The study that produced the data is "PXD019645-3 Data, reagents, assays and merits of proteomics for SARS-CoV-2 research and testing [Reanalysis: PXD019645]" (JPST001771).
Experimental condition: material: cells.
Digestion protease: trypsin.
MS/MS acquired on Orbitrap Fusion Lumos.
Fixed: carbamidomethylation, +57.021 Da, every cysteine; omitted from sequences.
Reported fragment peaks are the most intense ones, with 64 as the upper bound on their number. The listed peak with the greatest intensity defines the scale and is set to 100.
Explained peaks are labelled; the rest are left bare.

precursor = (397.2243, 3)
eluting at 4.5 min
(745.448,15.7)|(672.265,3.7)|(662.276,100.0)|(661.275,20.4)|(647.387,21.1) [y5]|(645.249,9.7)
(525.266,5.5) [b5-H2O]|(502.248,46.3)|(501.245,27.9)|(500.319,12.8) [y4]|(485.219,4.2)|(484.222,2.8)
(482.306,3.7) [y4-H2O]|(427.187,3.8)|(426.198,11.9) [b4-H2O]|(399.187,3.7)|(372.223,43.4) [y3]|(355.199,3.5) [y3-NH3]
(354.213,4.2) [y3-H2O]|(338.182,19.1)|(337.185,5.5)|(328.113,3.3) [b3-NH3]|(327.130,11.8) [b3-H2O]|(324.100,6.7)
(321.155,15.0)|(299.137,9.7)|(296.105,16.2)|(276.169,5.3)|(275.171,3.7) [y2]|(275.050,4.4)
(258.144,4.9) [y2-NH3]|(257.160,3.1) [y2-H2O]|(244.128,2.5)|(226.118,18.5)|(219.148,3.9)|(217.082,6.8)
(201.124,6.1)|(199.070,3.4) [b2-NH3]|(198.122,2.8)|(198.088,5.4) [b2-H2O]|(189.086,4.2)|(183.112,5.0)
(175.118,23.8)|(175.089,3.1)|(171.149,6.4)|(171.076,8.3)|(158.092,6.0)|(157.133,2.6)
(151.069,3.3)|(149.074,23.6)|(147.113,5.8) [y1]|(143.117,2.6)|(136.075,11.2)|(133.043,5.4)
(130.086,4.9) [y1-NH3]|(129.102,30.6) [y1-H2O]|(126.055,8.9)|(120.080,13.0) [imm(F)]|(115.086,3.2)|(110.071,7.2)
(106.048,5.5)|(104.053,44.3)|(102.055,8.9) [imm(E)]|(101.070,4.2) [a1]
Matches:
1. QSEVVFKPQK, almost certain, 99%
PTMs: none
Chemical formula: C54H88N14O16
Explained intensity: 28%
Bonds covered: 5 of 9
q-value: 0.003